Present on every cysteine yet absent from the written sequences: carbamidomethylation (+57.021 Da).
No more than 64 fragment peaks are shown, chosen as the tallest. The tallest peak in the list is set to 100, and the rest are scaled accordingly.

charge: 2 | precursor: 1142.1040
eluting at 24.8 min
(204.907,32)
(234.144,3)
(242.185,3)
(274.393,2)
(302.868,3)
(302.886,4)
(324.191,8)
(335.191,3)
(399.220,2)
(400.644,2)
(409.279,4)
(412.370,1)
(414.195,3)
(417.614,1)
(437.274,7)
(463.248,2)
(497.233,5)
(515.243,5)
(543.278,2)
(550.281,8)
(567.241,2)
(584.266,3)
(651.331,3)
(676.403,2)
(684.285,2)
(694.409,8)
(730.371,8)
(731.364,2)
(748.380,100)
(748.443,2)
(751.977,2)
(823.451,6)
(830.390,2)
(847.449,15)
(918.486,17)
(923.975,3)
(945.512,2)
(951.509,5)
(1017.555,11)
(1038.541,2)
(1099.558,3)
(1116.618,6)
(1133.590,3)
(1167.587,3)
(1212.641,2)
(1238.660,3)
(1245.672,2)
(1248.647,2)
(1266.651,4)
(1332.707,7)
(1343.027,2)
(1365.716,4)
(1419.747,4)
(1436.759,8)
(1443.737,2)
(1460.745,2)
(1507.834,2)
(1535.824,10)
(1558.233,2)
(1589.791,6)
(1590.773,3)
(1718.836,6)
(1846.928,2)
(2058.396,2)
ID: (-17.03)-QVLLKEEQSEVVAVPTSQTSK (99%)
Chemical formula: C99H167N25O36
Mass error: -3.1 ppm
Intensity explained: 78%
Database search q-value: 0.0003
Precursor neutral mass: 2282.193 Da
Stretches of unproven order: Q1-L3, S20-K21
Peaks accounted for: 748.380: y7; 918.486: y9; 847.449: y8; 1017.555: y10; 1535.824: b14; 730.371: y7-H2O; 324.191: b3; 694.409: b6; 550.281: y5; 1436.759: b13; 437.274: b4; 1332.707: y13; 1589.791: y15; 1718.836: y16; 1116.618: y11; 823.451: b7; 951.509: b8; 515.243: int. KEEQ; 1266.651: b11; 1365.716: b12; 409.279: a4; 335.191: y3; 1167.587: b10; 651.331: y6; 234.144: y2; 242.185: int. LK; 1133.590: p-NH3++; 1238.660: a11; 923.975: y17++; 414.195: int. PTSQ; 676.403: b6-H2O; 1245.672: y12; 463.248: y4; 1507.834: a14; 1846.928: y17; 1443.737: y14-NH3; 1460.745: y14; 399.220: int. EVVA; 1038.541: b9; 1248.647: b11-H2O

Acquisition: This one is from Mus musculus. Sample details: genotype: wild type; treatment: anti-DBT antibody pull-down. The enzyme used for digestion was trypsin. Fragmentation by HCD; spectra measured on Q Exactive.